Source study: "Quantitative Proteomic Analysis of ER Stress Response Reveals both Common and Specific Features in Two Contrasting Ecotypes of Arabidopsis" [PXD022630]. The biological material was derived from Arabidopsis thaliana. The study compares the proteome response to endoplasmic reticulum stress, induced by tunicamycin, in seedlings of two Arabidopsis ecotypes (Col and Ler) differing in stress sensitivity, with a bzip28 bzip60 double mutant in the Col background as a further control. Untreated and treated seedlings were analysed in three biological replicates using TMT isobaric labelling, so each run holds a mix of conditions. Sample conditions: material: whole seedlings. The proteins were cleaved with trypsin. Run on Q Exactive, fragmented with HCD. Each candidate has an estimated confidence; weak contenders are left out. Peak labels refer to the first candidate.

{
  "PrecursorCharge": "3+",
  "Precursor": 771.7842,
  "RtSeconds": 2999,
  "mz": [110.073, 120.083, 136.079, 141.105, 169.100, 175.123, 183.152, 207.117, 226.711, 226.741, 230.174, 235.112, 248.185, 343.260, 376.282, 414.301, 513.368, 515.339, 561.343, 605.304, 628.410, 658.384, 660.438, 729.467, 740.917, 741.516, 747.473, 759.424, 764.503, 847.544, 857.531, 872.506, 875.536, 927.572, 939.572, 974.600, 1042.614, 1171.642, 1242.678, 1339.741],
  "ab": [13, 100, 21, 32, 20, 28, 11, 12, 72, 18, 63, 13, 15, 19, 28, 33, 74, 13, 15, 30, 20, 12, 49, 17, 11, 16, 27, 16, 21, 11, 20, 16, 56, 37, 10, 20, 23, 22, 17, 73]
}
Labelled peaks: 175.12 y1 +R | 515.34 y4 +QVL | 628.41 y5 +I | 741.52 y6 +L | 927.57 y8 +GE | 1042.61 y9 +N[+0.9840] | 1171.64 y10 +E | 1242.68 y11 +A | 1339.74 y12 +P | 343.26 b1 +[+229.1629]-I | 414.30 b2 +A | 513.37 b3 +V | 660.44 b4 +F | 747.47 b5 +S | 875.54 b6 +Q | 974.60 b7 +V | 729.47 b5-H2O | 857.53 b6-H2O | 847.54 a6 | 141.11 int PA-CO | 169.10 int PA | 207.12 int FS-CO | 235.11 int FS | 120.08 imm F | 230.17 intact tag
Interpretation: [+229.1629]-IAVFSQVPAEN[+0.9840]GELIQVLR 0.99
Formula: C102[13C]4H174N25[15N]O31
Backbone bonds with an ion: 15 of 18
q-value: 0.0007
Neutral mass: 2312.331 Da
Residues whose order the peaks leave open: G12-E13, Q16-L18